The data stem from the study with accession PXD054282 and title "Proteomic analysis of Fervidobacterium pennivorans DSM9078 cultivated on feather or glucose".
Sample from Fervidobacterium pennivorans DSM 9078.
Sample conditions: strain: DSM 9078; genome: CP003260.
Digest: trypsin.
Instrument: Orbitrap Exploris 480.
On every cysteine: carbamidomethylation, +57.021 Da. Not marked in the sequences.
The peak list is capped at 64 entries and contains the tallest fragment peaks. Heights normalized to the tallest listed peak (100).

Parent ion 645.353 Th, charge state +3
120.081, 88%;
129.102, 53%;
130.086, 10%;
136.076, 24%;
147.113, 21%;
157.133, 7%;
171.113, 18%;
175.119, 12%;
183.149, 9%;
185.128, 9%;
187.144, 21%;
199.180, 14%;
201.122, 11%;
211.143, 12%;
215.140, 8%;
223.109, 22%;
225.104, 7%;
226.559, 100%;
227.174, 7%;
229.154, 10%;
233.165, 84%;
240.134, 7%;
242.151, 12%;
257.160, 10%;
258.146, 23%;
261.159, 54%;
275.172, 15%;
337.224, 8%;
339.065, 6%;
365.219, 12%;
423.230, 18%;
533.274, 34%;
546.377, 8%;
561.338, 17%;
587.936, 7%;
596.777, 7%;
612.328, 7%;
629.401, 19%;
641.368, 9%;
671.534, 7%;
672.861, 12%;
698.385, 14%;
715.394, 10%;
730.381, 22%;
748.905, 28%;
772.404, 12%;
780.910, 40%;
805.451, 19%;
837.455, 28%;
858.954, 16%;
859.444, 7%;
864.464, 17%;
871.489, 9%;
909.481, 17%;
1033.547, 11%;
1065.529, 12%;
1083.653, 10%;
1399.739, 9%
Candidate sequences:
- IFITDGGM[+15.9949]VIRPTLEQK: 99%
Mods: oxidation on M8; Molecular formula: C86H144N22O26S; Calculated monoisotopic mass: 1933.0343 Da; Species: Fervidobacterium pennivorans; Measured neutral mass: 1933.037 Da; Order not shown by the fragments: I1-F2, G6-M8, V9-I10, P12-E15
Annotation: 147.11 [y1]; 275.17 [y2]; 715.39 [y6]; 871.49 [y7]; 1083.65 [y9]; 672.86 [y12++]; 730.38 [y13++]; 780.91 [y14++]; 837.46 [y15++]; 261.16 [b2]; 129.10 [y1-H2O]; 130.09 [y1-NH3]; 257.16 [y2-H2O]; 258.15 [y2-NH3]; 698.39 [y6-NH3]; 748.91 [y14-CH4SO++]; 772.40 [y14-NH3++]; 805.45 [y15-CH4SO++]; 1399.74 [b13-H2O]; 233.17 [a2]; 187.14 [internal-IT-CO]; 215.14 [internal-IT]; 120.08 [immonium F]